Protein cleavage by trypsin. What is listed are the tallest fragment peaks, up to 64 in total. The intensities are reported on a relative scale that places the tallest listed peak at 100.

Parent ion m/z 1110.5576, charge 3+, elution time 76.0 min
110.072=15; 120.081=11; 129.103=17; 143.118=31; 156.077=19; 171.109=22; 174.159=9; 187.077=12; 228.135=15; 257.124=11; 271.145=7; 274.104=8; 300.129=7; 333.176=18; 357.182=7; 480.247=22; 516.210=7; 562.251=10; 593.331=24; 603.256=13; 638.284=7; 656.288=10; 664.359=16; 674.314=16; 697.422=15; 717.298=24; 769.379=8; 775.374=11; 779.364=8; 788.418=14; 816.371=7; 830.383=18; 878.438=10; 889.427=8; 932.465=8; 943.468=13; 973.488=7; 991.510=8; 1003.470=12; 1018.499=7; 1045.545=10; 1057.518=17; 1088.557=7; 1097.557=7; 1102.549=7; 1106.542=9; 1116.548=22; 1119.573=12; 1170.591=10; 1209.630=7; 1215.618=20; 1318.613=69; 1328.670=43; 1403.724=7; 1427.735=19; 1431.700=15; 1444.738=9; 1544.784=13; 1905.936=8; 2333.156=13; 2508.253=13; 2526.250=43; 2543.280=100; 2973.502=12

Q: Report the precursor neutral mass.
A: 3328.651 Da, calculated as (m/z − 1.00728) × 3.

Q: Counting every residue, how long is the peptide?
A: Peptide length = 30 residues.

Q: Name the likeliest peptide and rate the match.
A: AVGESTEIPLTYYHNNIVGTLNLLNSMQTH
Probability: 99%
Alternatives: nothing close

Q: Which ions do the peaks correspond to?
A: {"y22": 2543.280, "y22-NH3": 2526.250, "y12": 1328.670, "a2": 143.118, "y6": 717.298, "y19²⁺": 1116.548, "y1": 156.077, "y13": 1427.735, "y7": 830.383, "y9": 1057.518, "b3": 228.135, "Imm-H": 110.072, "y20": 2333.156, "y8": 943.468, "y5": 603.256, "y26": 2973.502, "int(PLTYYH)": 775.374, "y2": 257.124, "y10": 1170.591, "b7-H2O": 656.288, "y17": 1905.936, "b8-H2O": 769.379, "int(GES)": 274.104, "b4": 357.182}

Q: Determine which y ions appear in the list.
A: y1, y2, y5, y6, y7, y8, y9, y10, y12, y13, y17, y19, y20, y22 and y26.